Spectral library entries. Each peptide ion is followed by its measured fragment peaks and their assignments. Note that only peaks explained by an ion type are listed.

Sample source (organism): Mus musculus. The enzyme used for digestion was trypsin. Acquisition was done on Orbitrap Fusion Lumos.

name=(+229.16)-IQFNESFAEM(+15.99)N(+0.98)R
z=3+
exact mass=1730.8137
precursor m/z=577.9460
• 102.055 (13) "E immonium"
• 120.081 (97) "F immonium"
• 175.119 (23) "y1"
• 226.082 (6) "internal-NE-H2O"
• 230.170 (62) "whole tag"
• 244.093 (7) "internal-NE"
• 262.119 (9) "internal-FN"
• 290.146 (8) "y2"
• 315.259 (11) "a1"
• 343.254 (38) "b1"
• 373.183 (12) "y3-CH4SO"
• 437.181 (10) "y3"
• 443.319 (7) "a2"
• 471.313 (100) "b2"
• 502.225 (20) "y4-CH4SO"
• 566.223 (19) "y4"
• 573.263 (39) "y5-CH4SO"
• 590.387 (10) "a3"
• 618.381 (40) "b3"
• 637.261 (39) "y5"
• 720.331 (35) "y6-CH4SO"
• 732.424 (26) "b4"
• 784.329 (14) "y6"
• 807.363 (27) "y7-CH4SO"
• 833.471 (7) "a5"
• 861.466 (20) "b5"
• 871.359 (6) "y7"
• 930.489 (12) "b6-H2O"
• 936.404 (7) "y8-CH4SO"
• 948.496 (8) "b6"
• 949.503 (8) "b6 13C"
$$$$
Estimated confidence: 99%

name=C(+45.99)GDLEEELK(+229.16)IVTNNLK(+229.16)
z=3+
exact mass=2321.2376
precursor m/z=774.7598
• 102.055 (8) "E immonium"
• 230.170 (96) "whole tag"
• 376.276 (79) "y1"
• 471.349 (26) "y2-H2O"
• 489.360 (34) "y2"
• 584.433 (8) "internal-LK(+229.16)I"
• 600.392 (26) "internal-ELK(+229.16)"
• 603.403 (25) "y3"
• 694.455 (14) "y8++"
• 694.957 (18) "y8++ 13C"
• 713.476 (7) "internal-ELK(+229.16)I"
• 717.446 (28) "y4"
• 729.434 (37) "internal-EELK(+229.16)"
• 750.997 (11) "y9++"
• 801.468 (12) "y5-NH3"
• 815.519 (10) "y10++"
• 816.020 (11) "y10++ 13C"
• 818.493 (100) "y5"
• 871.532 (7) "y11-NH3++"
• 872.029 (8) "y11-NH3++ 13C"
• 880.040 (14) "y11++"
• 880.541 (20) "y11++ 13C"
• 900.537 (6) "y6-NH3"
• 917.561 (39) "y6"
• 936.052 (7) "y12-NH3++"
• 944.561 (15) "y12++"
• 945.062 (20) "y12++ 13C"
• 1030.646 (14) "y7"
$$$$
Estimated confidence: 99%

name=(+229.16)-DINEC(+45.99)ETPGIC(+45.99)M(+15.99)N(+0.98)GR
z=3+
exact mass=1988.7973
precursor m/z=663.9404
• 102.055 (17) "E immonium"
• 155.081 (16) "internal-PG"
• 175.119 (12) "y1"
• 213.087 (13) "internal-ET-H2O"
• 230.170 (24) "whole tag"
• 231.098 (5) "internal-ET"
• 232.140 (67) "y2"
• 268.166 (6) "internal-PGI"
• 279.047 (8) "internal-EC(+45.99)"
• 329.157 (6) "y3-H2O"
• 345.197 (20) "b1"
• 347.168 (13) "y3"
• 423.684 (11) "y8-CH4SO++"
• 430.286 (8) "a2"
• 455.683 (45) "y8++"
• 458.282 (25) "b2"
• 572.325 (47) "b3"
• 579.202 (20) "y5-CH4SO"
• 643.200 (22) "y5"
• 673.373 (21) "a4"
• 692.286 (7) "y6-CH4SO"
• 701.367 (100) "b4"
• 749.308 (26) "y7-CH4SO"
• 756.285 (7) "y6"
• 813.306 (32) "y7"
• 822.369 (10) "a5"
• 846.360 (68) "y8-CH4SO"
• 850.364 (49) "b5"
• 910.358 (54) "y8"
• 947.408 (5) "y9-CH4SO"
• 951.411 (22) "a6"
• 979.407 (58) "b6"
• 1011.405 (6) "y9"
• 1052.459 (11) "a7"
• 1062.443 (10) "b7-H2O"
• 1080.454 (17) "b7"
$$$$
Estimated confidence: 99%